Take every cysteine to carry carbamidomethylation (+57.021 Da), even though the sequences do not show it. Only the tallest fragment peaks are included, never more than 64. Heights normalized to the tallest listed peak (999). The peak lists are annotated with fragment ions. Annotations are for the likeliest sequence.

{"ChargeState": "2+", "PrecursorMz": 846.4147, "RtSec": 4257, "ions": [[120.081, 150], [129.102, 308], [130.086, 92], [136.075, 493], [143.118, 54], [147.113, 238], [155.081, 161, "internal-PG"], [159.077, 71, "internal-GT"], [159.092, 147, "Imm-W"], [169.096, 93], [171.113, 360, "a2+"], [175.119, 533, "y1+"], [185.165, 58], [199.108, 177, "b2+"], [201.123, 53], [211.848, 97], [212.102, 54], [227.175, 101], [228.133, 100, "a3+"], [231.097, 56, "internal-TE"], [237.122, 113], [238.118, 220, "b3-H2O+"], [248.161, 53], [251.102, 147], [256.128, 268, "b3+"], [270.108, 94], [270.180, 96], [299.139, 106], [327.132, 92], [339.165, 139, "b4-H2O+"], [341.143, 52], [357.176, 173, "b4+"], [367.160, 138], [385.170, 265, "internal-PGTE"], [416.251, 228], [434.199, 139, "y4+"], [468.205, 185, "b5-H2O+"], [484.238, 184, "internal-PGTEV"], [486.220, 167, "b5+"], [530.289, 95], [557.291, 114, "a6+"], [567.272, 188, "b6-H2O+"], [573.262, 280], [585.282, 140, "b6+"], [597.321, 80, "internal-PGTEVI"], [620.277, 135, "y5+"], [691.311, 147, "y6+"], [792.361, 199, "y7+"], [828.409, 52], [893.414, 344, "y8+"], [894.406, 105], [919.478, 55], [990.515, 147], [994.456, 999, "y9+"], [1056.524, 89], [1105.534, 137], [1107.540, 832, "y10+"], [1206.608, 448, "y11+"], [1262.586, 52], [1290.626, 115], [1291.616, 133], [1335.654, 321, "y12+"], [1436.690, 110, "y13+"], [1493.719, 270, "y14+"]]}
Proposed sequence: TPGTEVITTTAWSGDR, very strong
Mods: none
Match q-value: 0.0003
Residues the ladder does not order: T1-P2, S13-D15

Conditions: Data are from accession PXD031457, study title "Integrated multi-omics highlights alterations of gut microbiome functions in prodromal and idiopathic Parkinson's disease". Sample conditions: organism: human gut metagenome; material: feces. The digesting enzyme was trypsin. The instrument was Q Exactive HF.